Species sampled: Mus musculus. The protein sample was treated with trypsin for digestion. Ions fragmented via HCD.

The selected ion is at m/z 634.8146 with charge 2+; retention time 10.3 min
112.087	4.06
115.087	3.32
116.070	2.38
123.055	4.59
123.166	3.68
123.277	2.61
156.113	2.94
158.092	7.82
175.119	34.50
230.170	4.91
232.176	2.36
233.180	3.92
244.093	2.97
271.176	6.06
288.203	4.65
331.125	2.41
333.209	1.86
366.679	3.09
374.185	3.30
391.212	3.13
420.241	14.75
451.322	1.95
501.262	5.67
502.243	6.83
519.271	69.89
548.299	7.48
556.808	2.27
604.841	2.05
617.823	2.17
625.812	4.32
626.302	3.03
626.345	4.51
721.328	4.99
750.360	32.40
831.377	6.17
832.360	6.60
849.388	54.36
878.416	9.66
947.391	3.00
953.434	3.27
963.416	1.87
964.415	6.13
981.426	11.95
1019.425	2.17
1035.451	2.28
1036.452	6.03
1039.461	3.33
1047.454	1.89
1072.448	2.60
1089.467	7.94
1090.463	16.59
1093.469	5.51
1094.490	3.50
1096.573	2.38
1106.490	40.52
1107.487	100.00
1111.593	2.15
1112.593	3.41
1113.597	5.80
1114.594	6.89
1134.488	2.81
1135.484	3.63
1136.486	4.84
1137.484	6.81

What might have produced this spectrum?
(tmtpro)-DQSDQCLR 0.99

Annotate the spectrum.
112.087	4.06 [Imm-R-17]
115.087	3.32 [none]
116.070	2.38 [none]
123.055	4.59 [none]
123.166	3.68 [none]
123.277	2.61 [none]
156.113	2.94 [none]
158.092	7.82 [y1-17]
175.119	34.50 [y1]
230.170	4.91 [none]
232.176	2.36 [none]
233.180	3.92 [none]
244.093	2.97 [int. DQ]
271.176	6.06 [y2-17]
288.203	4.65 [y2]
331.125	2.41 [int. QSD]
333.209	1.86 [none]
366.679	3.09 [none]
374.185	3.30 [y3-17]
391.212	3.13 [y3]
420.241	14.75 [b1]
451.322	1.95 [none]
501.262	5.67 [y4-18]
502.243	6.83 [y4-17]
519.271	69.89 [y4]
548.299	7.48 [b2]
556.808	2.27 [none]
604.841	2.05 [none]
617.823	2.17 [none]
625.812	4.32 [precursor-18^2]
626.302	3.03 [precursor-17^2]
626.345	4.51 [none]
721.328	4.99 [y6]
750.360	32.40 [b4]
831.377	6.17 [y7-18]
832.360	6.60 [y7-17]
849.388	54.36 [y7]
878.416	9.66 [b5]
947.391	3.00 [none]
953.434	3.27 [a6]
963.416	1.87 [b6-18]
964.415	6.13 [none]
981.426	11.95 [b6]
1019.425	2.17 [none]
1035.451	2.28 [none]
1036.452	6.03 [none]
1039.461	3.33 [none]
1047.454	1.89 [none]
1072.448	2.60 [none]
1089.467	7.94 [none]
1090.463	16.59 [none]
1093.469	5.51 [none]
1094.490	3.50 [none]
1096.573	2.38 [none]
1106.490	40.52 [none]
1107.487	100.00 [none]
1111.593	2.15 [none]
1112.593	3.41 [none]
1113.597	5.80 [none]
1114.594	6.89 [none]
1134.488	2.81 [none]
1135.484	3.63 [none]
1136.486	4.84 [none]
1137.484	6.81 [none]